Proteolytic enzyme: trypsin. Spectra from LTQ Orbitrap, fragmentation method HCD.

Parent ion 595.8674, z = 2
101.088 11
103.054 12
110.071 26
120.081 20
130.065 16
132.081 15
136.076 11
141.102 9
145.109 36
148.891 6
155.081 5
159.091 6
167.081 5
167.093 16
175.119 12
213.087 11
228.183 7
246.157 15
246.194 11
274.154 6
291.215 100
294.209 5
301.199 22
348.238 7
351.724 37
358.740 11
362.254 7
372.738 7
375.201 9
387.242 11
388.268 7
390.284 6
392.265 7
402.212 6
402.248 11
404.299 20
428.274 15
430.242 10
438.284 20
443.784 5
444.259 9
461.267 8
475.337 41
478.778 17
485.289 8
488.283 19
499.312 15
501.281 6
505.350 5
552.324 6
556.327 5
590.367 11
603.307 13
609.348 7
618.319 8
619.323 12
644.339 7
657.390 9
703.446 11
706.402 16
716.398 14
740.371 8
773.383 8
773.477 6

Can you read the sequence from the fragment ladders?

Precursor: m/z 595.8674; charge: 2+; neutral mass: 1189.720 Da.

Start at 19.018 (water plus a proton) and follow the y series from the C-terminus:
y1 291.215: +272.197 = K(+144.10)
y2 404.299: +113.084 = L/I
y3 475.337: +71.038 = A
y4 590.367: +115.030 = D
y5 703.446: +113.079 = L/I
Last y -> MH+ (whole peptide): 487.28 = an unassigned stretch

The b-ion series, read from the N-terminus, with a start of 1.007 (one proton):
b1 274.154: +273.147 = E with the terminal +144.10
b2 375.201: +101.047 = T
b3 488.283: +113.082 = L/I
b5 716.398: +228.115 = perhaps D + L/I, or E + V (order unknown)
Subtract the last b ion from the whole peptide (MH+, less water): 456.32 = an unassigned stretch

[+144.1021]-ETLLDAIK[+144.1021], calculated mass 1189.716 Da, is the peptide that was matched. These steps cannot tell L from I.

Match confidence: 99%
Identified fragments: 145.109 (intact tag), 246.157 (a1), 274.154 (b1), 291.215 (y1), 375.201 (b2), 404.299 (y2), 475.337 (y3), 488.283 (b3), 590.367 (y4), 703.446 (y5), 716.398 (b5)